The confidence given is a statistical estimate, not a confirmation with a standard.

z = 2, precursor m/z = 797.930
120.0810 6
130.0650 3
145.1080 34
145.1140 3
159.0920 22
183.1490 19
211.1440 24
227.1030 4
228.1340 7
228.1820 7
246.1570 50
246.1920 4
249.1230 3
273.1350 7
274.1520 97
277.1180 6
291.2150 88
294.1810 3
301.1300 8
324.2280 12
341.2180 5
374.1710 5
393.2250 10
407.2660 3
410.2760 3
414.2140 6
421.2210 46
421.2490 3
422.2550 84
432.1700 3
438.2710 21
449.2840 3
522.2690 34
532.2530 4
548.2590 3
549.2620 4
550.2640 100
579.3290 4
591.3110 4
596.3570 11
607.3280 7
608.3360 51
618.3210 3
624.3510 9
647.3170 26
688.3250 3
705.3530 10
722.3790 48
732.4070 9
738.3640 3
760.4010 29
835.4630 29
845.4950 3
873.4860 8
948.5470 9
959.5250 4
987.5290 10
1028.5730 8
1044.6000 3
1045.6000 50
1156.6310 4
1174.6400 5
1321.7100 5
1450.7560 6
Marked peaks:
291.2150: y_1+
422.2550: y_2+
608.3360: y_3+
722.3790: y_4+
835.4630: y_5+
948.5470: y_6+
1045.6000: y_7+
1174.6400: y_8+
1321.7100: y_9+
274.1520: b_1+
421.2210: b_2+
550.2640: b_3+
647.3170: b_4+
760.4010: b_5+
873.4860: b_6+
987.5290: b_7+
591.3110: y_3-NH3+
705.3530: y_4-NH3+
1028.5730: y_7-NH3+
1156.6310: y_8-H2O+
532.2530: b_3-H2O+
246.1570: a_1+
393.2250: a_2+
522.2690: a_3+
732.4070: a_5+
845.4950: a_6+
183.1490: PL-CO internal
211.1440: PL internal
227.1030: EP internal
228.1340: LN internal
249.1230: FE-CO internal
273.1350: NW-CO internal
277.1180: FE internal
301.1300: NW internal
324.2280: PLL internal
341.2180: LLN internal
374.1710: FEP internal
414.2140: LNW internal
432.1700: NWM internal
438.2710: PLLN internal
624.3510: PLLNW internal
120.0810: imm(F)
159.0920: imm(W)
145.1080: whole tag
Likeliest peptide: [iTRAQ4plex]-EFEPLLNWMK[iTRAQ4plex] (99%)
Modifications: an iTRAQ 4-plex tag on the N-terminus and an iTRAQ 4-plex tag on K10; Elemental formula: C70[13C]6H115N15[15N]2O18S; Theoretical neutral mass: 1593.8469 Da; Explained intensity: 92%; Cleavages seen: 9 of 9; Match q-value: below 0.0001; Species: Mus musculus; Neutral mass: 1593.845 Da

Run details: In terms of species, the sample is from Mus musculus. Experimental condition: material: sperm; itraq mix: Cmtm4 knockout and wild type. For digestion, trypsin was used. The spectra were recorded on Q Exactive.